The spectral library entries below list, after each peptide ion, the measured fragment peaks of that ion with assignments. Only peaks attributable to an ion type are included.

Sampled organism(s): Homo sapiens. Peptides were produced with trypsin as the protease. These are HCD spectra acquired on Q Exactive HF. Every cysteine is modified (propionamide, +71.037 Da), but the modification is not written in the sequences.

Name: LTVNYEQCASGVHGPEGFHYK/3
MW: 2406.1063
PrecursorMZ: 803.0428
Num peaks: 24
186.124 237 int VN-28
187.144 518 a2
197.129 516 b2-18
214.119 415 int VN
215.139 605 b2
296.198 349 b3-18
310.177 287 y2
447.237 213 y3
651.326 256 y5
693.333 242 y13^2
835.874 609 y15-17^2
844.392 414 y15^2
877.422 333 y7
899.909 341 y16-18^2
908.910 643 y16^2
934.444 999 y8
990.440 694 y17^2
1038.952 242 y18-17^2
1047.460 897 y18^2
1071.501 767 y9
1096.998 381 y19^2
1227.596 293 y11
1314.627 304 y12
1385.670 211 y13
Confidence: very strong